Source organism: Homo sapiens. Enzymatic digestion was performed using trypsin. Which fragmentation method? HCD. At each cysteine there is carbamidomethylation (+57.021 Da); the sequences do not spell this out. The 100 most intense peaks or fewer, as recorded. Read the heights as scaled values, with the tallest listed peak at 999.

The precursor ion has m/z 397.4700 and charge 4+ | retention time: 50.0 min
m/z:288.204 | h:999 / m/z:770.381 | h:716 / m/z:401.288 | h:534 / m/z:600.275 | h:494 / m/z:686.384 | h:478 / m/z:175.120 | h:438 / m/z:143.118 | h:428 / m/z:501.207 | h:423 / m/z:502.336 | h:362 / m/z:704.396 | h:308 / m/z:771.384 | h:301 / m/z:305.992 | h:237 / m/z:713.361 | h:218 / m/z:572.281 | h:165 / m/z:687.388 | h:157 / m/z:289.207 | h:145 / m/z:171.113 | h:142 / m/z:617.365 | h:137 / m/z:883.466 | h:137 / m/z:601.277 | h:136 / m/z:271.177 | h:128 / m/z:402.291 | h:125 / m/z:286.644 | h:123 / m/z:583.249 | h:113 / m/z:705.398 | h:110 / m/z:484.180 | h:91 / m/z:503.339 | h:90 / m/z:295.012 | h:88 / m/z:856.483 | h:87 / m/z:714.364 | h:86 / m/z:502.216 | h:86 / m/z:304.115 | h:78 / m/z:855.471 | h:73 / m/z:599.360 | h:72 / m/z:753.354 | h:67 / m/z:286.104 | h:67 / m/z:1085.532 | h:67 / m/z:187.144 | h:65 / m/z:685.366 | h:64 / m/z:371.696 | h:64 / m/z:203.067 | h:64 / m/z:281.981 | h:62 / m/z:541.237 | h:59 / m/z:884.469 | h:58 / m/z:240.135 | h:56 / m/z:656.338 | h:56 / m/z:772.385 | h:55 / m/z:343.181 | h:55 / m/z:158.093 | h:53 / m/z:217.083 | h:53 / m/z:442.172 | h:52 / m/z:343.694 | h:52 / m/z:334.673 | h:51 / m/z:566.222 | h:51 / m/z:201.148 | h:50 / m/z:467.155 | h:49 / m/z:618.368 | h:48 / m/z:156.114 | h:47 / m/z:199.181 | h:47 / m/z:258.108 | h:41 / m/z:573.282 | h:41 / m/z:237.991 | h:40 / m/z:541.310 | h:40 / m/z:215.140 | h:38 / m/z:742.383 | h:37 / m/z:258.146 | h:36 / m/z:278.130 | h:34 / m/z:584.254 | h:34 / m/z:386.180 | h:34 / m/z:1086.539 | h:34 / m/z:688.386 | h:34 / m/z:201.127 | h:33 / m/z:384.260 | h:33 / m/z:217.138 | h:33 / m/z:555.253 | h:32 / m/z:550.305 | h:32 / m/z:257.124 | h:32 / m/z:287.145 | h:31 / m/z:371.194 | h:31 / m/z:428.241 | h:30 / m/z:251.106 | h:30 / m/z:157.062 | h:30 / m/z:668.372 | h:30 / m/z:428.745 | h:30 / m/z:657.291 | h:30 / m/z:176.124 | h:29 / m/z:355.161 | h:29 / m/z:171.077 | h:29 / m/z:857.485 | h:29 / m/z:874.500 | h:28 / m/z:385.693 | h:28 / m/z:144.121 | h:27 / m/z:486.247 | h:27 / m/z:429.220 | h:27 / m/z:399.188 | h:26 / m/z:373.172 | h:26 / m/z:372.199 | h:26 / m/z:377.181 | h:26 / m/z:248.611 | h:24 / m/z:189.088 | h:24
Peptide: NDRDVLGISDTLIR
Reliability: firm, 99%
Modified residues: none; Elemental formula: C66H115N21O24; Mass error: +5.4 ppm; Backbone bonds with an ion: 11 of 13; Observed mass: 1585.851 Da
Identified fragments: y1 (175.120), y2 (288.204), y3 (401.288), y3++ (201.148), y4 (502.336), y5 (617.365), y6 (704.396), y8 (874.500), b3 (386.180), b4 (501.207), b4++ (251.106), b5 (600.275), b6 (713.361), b7 (770.381), b7++ (385.693), b8 (883.466), b10 (1085.532), y1-NH3 (158.093), y2-NH3 (271.177), y3-NH3 (384.260), y6-H2O (686.384), y6-H2O++ (343.694), y8-H2O (856.483), b4-NH3 (484.180), b5-NH3 (583.249), b7-NH3 (753.354), b7-NH3++ (377.181), a5 (572.281), a6 (685.366), a7 (742.383), a8 (855.471), internal LG-CO (143.118), internal LG (171.113), internal TL-CO (187.144), internal DT-CO (189.088), internal SD (203.067), internal TL (215.140), internal DT (217.083), internal GIS-H2O (240.135), internal GIS (258.146), internal SDT-H2O (286.104), internal SDT (304.115), internal GISD (373.172), internal LG-CO 13C (144.121), y1 13C (176.124), y2 13C (289.207), y3 13C (402.291), y4 13C (503.339), a5 13C (573.282), b5-NH3 13C (584.254), b5 13C (601.277), y5 13C (618.368), y6-H2O 13C (687.388), y6-H2O 13C2 (688.386), y6 13C (705.398), b6 13C (714.364), b7 13C (771.384), b7 13C2 (772.385), y8-H2O 13C (857.485), b8 13C (884.469), b10 13C (1086.539)